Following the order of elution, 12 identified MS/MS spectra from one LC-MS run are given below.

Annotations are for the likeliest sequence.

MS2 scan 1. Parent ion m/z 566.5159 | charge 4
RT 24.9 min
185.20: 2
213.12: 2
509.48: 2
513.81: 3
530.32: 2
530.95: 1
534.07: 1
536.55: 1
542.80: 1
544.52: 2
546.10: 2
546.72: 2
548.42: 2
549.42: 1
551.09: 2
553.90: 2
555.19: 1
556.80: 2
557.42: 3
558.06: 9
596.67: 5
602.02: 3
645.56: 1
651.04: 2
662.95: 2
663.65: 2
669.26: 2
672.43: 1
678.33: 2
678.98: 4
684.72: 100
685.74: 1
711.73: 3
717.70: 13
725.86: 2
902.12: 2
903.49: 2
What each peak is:
| m/z | ion |
|---|---|
| 684.72 | y_18^3 |
| 717.70 | y_19^3 +V |
| 558.06 | b_5 |
Ranked matches:
#1 IVTM[Oxidation]PVKGTEYHDGM[Oxidation]NPEGR, 0.90
Explained intensity: 64%
Bond coverage: 3 of 19
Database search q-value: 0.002
Stretches of unproven order: T3-P5, V6-R20

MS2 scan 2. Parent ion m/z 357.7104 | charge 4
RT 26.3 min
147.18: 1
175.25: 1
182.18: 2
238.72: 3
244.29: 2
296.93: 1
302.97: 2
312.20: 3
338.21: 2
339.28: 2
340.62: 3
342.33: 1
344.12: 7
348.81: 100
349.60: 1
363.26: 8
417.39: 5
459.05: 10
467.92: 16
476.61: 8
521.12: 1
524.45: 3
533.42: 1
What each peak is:
| m/z | ion |
|---|---|
| 363.26 | y_3 +SEK |
| 182.18 | y_3^2 |
| 238.72 | y_4^2 +L |
| 417.39 | b_7-18^2 |
| 467.92 | b_8-18^2 |
| 524.45 | b_9-18^2 |
| 476.61 | b_8^2 or y_4 |
Ranked matches:
#1 EKLNRPLTLSEK, 0.90
Explained intensity: 24%
Bond coverage: 2 of 11
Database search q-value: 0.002
Stretches of unproven order: E1-T8, S10-K12

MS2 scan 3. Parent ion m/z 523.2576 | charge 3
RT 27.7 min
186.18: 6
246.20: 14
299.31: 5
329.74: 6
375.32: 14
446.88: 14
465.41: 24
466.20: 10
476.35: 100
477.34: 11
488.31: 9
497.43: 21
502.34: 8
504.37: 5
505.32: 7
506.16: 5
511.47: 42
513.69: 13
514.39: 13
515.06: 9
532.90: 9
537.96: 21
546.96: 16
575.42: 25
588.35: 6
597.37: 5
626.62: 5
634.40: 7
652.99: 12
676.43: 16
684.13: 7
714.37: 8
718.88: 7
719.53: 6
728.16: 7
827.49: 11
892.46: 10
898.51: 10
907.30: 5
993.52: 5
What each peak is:
| m/z | ion |
|---|---|
| 246.20 | y_2 +AR |
| 375.32 | y_3 +E |
| 476.35 | y_4 +T |
| 575.42 | y_5 +V |
| 676.43 | y_6 +T |
| 728.16 | y_13^2 |
| 299.31 | b_3 +LGK |
| 634.40 | b_6 +YGD |
| 892.46 | b_8 +EE |
| 446.88 | b_8^2 |
| 993.52 | b_9 +T |
| 497.43 | b_9^2 |
| 546.96 | b_10^2 +V |
| 597.37 | b_11^2 +T |
| 718.88 | y_13-18^2 |
| 502.34 | b_5-17 |
| 488.31 | b_9-18^2 |
| 537.96 | b_10-18^2 |
| 588.35 | b_11-18^2 |
| 652.99 | b_12-18^2 |
| 477.34 | y_4 iso1 |
Ranked matches:
#1 LGKYGDEETVTEAR, 0.99
Explained intensity: 62%
Bond coverage: 8 of 13
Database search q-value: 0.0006
Stretches of unproven order: G2-K3, Y4-D6, A13-R14

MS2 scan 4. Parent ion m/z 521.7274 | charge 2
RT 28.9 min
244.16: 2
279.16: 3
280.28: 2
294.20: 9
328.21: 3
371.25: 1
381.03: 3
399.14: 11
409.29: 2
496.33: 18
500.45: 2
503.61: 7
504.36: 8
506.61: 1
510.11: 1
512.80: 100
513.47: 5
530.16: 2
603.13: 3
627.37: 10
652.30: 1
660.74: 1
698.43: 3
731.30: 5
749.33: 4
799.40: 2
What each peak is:
| m/z | ion |
|---|---|
| 294.20 | y_2 +FK |
| 409.29 | y_3 +D |
| 496.33 | y_4 +S |
| 627.37 | y_5 +M |
| 698.43 | y_6 +A |
| 799.40 | y_7 +T |
| 244.16 | b_2 +QD |
| 749.33 | b_7 |
| 328.21 | b_3-17 |
| 399.14 | b_4-17 |
| 731.30 | b_7-18 |
| 512.80 | precursor-18^2 |
Ranked matches:
#1 QDTAMSDFK, 0.99
Explained intensity: 80%
Bond coverage: 6 of 8
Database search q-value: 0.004
Stretches of unproven order: Q1-D2, F8-K9

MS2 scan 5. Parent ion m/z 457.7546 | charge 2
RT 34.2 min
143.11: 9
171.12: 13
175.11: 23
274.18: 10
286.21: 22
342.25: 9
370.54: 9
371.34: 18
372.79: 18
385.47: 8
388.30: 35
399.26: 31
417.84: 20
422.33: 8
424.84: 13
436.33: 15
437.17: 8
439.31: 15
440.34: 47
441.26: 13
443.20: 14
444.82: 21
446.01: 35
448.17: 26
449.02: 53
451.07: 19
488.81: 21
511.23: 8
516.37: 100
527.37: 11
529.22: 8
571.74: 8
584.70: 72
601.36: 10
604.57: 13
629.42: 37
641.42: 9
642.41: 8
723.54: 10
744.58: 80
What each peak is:
| m/z | ion |
|---|---|
| 175.11 | y_1 +R |
| 274.18 | y_2 +V |
| 388.30 | y_3 +N |
| 516.37 | y_4 +Q |
| 629.42 | y_5 +I |
| 744.58 | y_6 +D |
| 372.79 | y_6^2 |
| 171.12 | b_2 +GL |
| 286.21 | b_3 +D |
| 399.26 | b_4 +I |
| 527.37 | b_5 +Q |
| 641.42 | b_6 +N |
| 143.11 | a_2 |
| 449.02 | precursor-18^2 |
Ranked matches:
#1 GLDIQNVR, 0.99
Explained intensity: 50%
Bond coverage: 6 of 7
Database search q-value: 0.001
Stretches of unproven order: G1-L2

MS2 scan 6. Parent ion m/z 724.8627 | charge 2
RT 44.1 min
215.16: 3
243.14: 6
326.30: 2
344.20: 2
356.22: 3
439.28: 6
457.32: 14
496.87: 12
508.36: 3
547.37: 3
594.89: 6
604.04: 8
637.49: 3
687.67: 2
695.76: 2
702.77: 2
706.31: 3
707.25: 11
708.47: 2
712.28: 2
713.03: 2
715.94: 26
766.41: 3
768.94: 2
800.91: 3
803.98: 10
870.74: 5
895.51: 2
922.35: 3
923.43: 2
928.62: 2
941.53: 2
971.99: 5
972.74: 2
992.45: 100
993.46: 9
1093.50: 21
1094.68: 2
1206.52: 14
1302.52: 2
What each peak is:
| m/z | ion |
|---|---|
| 508.36 | y_4 |
| 637.49 | y_5 +E |
| 766.41 | y_6 +E |
| 992.45 | y_8 +PE |
| 496.87 | y_8^2 |
| 1093.50 | y_9 +T |
| 547.37 | y_9^2 |
| 1206.52 | y_10 +L |
| 604.04 | y_10^2 |
| 356.22 | b_3 +LEL |
| 457.32 | b_4 +T |
| 941.53 | b_8 |
| 1302.52 | b_11 +TM[Oxidation]I |
| 594.89 | y_10-18^2 |
| 439.28 | b_4-18 |
| 215.16 | a_2 |
| 715.94 | precursor-18^2 |
| 993.46 | y_8 iso1 |
| 1094.68 | y_9 iso1 |
Ranked matches:
#1 LELTPEEETM[Oxidation]IK, 0.99
Explained intensity: 78%
Bond coverage: 7 of 11
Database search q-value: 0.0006
Stretches of unproven order: L1-E2, P5-E6, T9-I11

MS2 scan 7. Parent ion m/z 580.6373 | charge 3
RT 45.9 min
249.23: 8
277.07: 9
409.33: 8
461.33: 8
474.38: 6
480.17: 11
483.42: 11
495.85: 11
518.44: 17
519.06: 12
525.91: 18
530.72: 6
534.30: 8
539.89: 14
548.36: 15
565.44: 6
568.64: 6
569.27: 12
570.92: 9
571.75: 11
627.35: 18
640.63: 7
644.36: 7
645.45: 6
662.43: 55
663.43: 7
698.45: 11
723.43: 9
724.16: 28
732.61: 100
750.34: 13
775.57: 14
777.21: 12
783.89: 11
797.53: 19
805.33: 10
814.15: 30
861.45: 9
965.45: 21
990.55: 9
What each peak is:
| m/z | ion |
|---|---|
| 461.33 | y_5 |
| 548.36 | y_6 +S |
| 662.43 | y_7 +N |
| 775.57 | y_8 +I |
| 990.55 | y_10 +SQ |
| 495.85 | y_10^2 |
| 732.61 | y_14^2 |
| 814.15 | y_15^2 +Y |
| 277.07 | b_2 +IY |
| 750.34 | b_6 |
| 965.45 | b_8 +SQ |
| 483.42 | b_8^2 |
| 539.89 | b_9^2 +I |
| 640.63 | b_11^2 +NS |
| 797.53 | b_15^2 |
| 644.36 | y_7-18 |
| 723.43 | y_14-18^2 |
| 474.38 | b_8-18^2 |
| 530.72 | b_9-18^2 |
| 249.23 | a_2 |
| 663.43 | y_7 iso1 |
Ranked matches:
#1 IYDKVMSQINSGSGIK, 0.99
Explained intensity: 63%
Bond coverage: 8 of 15
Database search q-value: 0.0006
Stretches of unproven order: D3-M6, S7-Q8, G12-I15

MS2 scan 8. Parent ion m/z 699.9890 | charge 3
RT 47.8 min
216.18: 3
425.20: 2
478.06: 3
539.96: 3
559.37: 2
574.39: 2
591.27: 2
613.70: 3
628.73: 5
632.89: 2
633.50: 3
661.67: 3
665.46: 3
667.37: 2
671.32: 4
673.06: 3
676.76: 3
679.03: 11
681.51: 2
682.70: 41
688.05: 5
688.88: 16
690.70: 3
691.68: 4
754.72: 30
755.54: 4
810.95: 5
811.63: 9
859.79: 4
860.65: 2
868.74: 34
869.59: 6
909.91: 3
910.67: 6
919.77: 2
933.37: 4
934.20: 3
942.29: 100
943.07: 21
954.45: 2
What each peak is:
| m/z | ion |
|---|---|
| 574.39 | y_5 |
| 954.45 | y_8 +NEH |
| 632.89 | y_10^2 +FY |
| 754.72 | y_12^2 +DQ |
| 810.95 | y_13^2 +I |
| 868.74 | y_14^2 +D |
| 942.29 | y_15^2 +M[Oxidation] |
| 216.18 | b_2 +SQ |
| 591.27 | b_5 +M[Oxidation]DI |
Ranked matches:
#1 SQM[Oxidation]DIDQFYNEHQVTVK, 0.99
Explained intensity: 50%
Bond coverage: 7 of 16
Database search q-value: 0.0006
Stretches of unproven order: S1-Q2, D6-Q7, F8-Y9, N10-H12, Q13-K17

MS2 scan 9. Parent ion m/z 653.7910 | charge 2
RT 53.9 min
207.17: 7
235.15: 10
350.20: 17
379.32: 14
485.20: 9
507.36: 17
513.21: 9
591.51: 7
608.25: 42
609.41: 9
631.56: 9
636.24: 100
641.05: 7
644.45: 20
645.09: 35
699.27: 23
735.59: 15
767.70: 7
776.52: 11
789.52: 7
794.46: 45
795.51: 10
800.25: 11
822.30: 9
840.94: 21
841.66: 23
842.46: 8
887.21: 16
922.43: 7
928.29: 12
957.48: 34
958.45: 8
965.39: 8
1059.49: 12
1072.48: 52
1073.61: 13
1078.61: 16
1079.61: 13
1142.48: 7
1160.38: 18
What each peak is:
| m/z | ion |
|---|---|
| 379.32 | y_3 +MTK |
| 507.36 | y_4 +Q |
| 608.25 | y_5 +T |
| 794.46 | y_6 +W |
| 957.48 | y_7 +Y |
| 1072.48 | y_8 +D |
| 235.15 | b_2 +AY |
| 350.20 | b_3 +D |
| 513.21 | b_4 +Y |
| 699.27 | b_5 +W |
| 800.25 | b_6 +T |
| 928.29 | b_7 +Q |
| 1059.49 | b_8 +M |
| 1160.38 | b_9 +T |
| 1142.48 | b_9-18 |
| 207.17 | a_2 |
| 485.20 | a_4 |
| 645.09 | precursor-18^2 |
| 609.41 | y_5 iso1 |
| 795.51 | y_6 iso1 |
| 958.45 | y_7 iso1 |
| 1073.61 | y_8 iso1 |
Ranked matches:
#1 AYDYWTQMTK, 0.99
Explained intensity: 58%
Bond coverage: 8 of 9
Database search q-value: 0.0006
Stretches of unproven order: A1-Y2

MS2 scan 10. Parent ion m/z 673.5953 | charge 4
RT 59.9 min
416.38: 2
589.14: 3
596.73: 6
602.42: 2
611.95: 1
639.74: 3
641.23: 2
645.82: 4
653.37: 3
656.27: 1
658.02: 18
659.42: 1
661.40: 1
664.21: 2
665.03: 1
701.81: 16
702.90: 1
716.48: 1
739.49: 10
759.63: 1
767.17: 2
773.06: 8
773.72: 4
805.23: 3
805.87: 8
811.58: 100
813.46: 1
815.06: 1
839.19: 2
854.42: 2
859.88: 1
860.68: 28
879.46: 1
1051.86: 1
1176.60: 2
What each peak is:
| m/z | ion |
|---|---|
| 589.14 | y_10^2 |
| 596.73 | y_15^3 |
| 639.74 | y_16^3 +E |
| 739.49 | y_19^3 +IGE |
| 773.06 | y_20^3 +T |
| 811.58 | y_21^3 +D |
| 701.81 | y_18^3 or y_12-17^2 |
Ranked matches:
#1 IM[Oxidation]DTIGEELRVNKPEAYNWVAAR, 0.99
Explained intensity: 59%
Bond coverage: 6 of 22
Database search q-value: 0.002
Stretches of unproven order: I1-M2, I5-E7, L9-K13, P14-R23

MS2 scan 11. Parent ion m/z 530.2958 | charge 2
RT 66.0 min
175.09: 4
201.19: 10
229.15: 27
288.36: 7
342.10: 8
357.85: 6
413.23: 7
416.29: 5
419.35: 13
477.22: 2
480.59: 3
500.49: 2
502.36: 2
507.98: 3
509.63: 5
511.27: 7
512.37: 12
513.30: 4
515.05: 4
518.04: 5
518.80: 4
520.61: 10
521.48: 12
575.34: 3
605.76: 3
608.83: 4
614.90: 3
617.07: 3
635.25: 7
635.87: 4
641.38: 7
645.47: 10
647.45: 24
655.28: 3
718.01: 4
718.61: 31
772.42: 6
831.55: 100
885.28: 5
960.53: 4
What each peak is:
| m/z | ion |
|---|---|
| 175.09 | y_1 +R |
| 288.36 | y_2 +L |
| 419.35 | y_3 +M |
| 647.45 | y_5 +DI |
| 718.61 | y_6 +A |
| 831.55 | y_7 +L |
| 416.29 | y_7^2 |
| 960.53 | y_8 +E |
| 229.15 | b_2 +VE |
| 342.10 | b_3 +L |
| 413.23 | b_4 +A |
| 641.38 | b_6 +DI |
| 772.42 | b_7 +M |
| 201.19 | a_2 |
| 521.48 | precursor-18^2 |
Ranked matches:
#1 VELADIMLR, 0.99
Explained intensity: 69%
Bond coverage: 7 of 8
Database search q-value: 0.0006
Stretches of unproven order: D5-I6

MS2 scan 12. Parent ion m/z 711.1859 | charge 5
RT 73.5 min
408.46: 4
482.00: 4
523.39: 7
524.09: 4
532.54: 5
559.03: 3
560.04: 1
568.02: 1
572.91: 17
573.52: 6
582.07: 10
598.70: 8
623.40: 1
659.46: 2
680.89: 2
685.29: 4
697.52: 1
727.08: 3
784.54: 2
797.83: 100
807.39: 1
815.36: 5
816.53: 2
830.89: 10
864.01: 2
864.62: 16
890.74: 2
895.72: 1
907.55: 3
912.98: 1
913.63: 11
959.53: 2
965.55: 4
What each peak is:
| m/z | ion |
|---|---|
| 890.74 | y_17^2 |
| 797.83 | y_23^3 |
| 830.89 | y_24^3 +V |
| 913.63 | y_26^3 +FT |
| 408.46 | b_8^2 |
| 482.00 | b_9^2 +F |
| 582.07 | b_11^2 +TV |
| 572.91 | b_11-18^2 |
Ranked matches:
#1 DGHHIVGVFTVPDVNGKPDPLALAAAKDNIPVFK, 0.90
Explained intensity: 64%
Bond coverage: 5 of 33
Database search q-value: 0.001
Stretches of unproven order: D1-V8, P12-K17, P18-K34

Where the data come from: Biological source: Magallana gigas. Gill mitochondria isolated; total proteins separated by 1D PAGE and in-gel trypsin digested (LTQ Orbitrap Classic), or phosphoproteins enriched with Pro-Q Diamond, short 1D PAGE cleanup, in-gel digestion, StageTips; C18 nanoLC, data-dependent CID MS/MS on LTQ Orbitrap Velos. Recorded for this sample: material: gill mitochondria. Digested with trypsin. Note that fragmentation was by CID. Fragments were measured at unit resolution, so match them within 0.5 m/z.